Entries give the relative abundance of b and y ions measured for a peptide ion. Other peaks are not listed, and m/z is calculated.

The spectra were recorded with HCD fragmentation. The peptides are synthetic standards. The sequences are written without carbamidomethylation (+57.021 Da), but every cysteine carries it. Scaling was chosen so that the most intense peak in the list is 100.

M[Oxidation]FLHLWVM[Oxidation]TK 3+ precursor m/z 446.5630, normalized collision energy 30
147.113; 35 (y1),
248.160; 25 (y2),
295.111; 4 (b2),
340.675; 2 (y5++),
395.196; 52 (y3),
397.217; 3 (y6++),
408.195; 16 (b3),
465.747; 44 (y7++),
494.264; 100 (y4),
522.289; 30 (y8++),
545.254; 9 (b4),
595.823; 4 (y9++),
680.344; 89 (y5),
793.428; 35 (y6)

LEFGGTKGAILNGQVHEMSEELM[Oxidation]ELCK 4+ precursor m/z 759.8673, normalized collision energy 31
147.113; 15 (y1),
243.134; 100 (b2),
307.143; 31 (y2),
348.656; 2 (y5++),
405.198; 4 (y6++),
420.228; 13 (y3),
431.227; 2 (b9++),
549.270; 16 (y4),
696.305; 19 (y5),
743.360; 4 (b21+++),
776.328; 17 (y12++),
809.390; 15 (y6),
811.392; 3 (y21+++),
825.862; 3 (y13++),
861.446; 30 (b9),
876.457; 12 (b17++),
883.089; 22 (y24+++),
910.775; 27 (b25+++),
932.112; 79 (y25+++),
974.531; 21 (b10),
975.424; 45 (y16++),
1031.966; 12 (y17++),
1050.015; 7 (b20++),
1114.536; 8 (b21++),
1152.537; 14 (y20++),
1154.507; 13 (y9),
1285.547; 9 (y10),
1551.649; 4 (y12)

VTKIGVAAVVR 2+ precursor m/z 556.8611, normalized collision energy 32
175.119; 16 (y1),
201.123; 10 (b2),
274.187; 2 (y2),
329.218; 10 (b3),
442.302; 17 (b4),
444.293; 4 (y4),
456.803; 34 (y9++),
499.324; 3 (b5),
507.327; 10 (y10++),
515.330; 17 (y5),
614.398; 8 (y6),
671.420; 100 (y7),
784.504; 66 (y8),
912.599; 14 (y9)

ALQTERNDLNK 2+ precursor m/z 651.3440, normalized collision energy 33
147.113; 82 (y1),
185.128; 22 (b2),
261.156; 45 (y2),
374.240; 17 (y3),
559.283; 17 (y9++),
615.826; 17 (y10++),
759.411; 10 (y6),
928.448; 100 (b8),
989.501; 44 (y8),
1041.532; 41 (b9),
1117.560; 35 (y9),
1155.575; 51 (b10)

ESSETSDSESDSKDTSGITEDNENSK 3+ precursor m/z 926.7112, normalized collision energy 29
217.082; 83 (b2),
304.114; 35 (b3),
591.273; 47 (y5),
812.868; 29 (y15++),
835.343; 39 (y7),
936.391; 100 (y8),
1021.935; 35 (y19++),
1079.449; 51 (y20++),
1106.496; 36 (y10),
1122.965; 34 (y21++),
1193.528; 36 (y11),
1238.010; 32 (y23++),
1281.526; 65 (y24++)

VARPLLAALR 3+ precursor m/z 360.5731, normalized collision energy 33
164.111; 3 (b3++),
171.113; 3 (b2),
175.119; 50 (y1),
180.124; 1 (y3++),
212.637; 1 (b4++),
215.642; 1 (y4++),
269.179; 3 (b5++),
272.184; 2 (y5++),
288.203; 20 (y2),
325.721; 1 (b6++),
327.214; 25 (b3),
359.240; 48 (y3),
361.240; 1 (b7++),
377.253; 5 (y7++),
424.267; 7 (b4),
430.277; 100 (y4),
455.303; 10 (y8++),
490.822; 67 (y9++),
537.351; 74 (b5),
543.361; 21 (y5),
650.435; 14 (b6),
656.445; 4 (y6),
721.472; 2 (b7),
753.498; 22 (y7)

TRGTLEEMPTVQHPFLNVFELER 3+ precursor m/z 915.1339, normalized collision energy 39
158.092; 7 (b3++),
175.119; 74 (y1),
258.156; 8 (b2),
304.162; 6 (y2),
417.246; 16 (y3),
546.288; 9 (y4),
658.352; 17 (b6),
693.357; 22 (y5),
787.394; 63 (b7),
792.425; 12 (y6),
906.468; 19 (y7),
918.435; 48 (b8),
1019.552; 23 (y8),
1116.535; 21 (b10),
1166.620; 23 (y9),
1215.604; 18 (b11),
1263.673; 100 (y10),
1343.662; 25 (b12),
1400.732; 15 (y11),
1480.721; 8 (b13)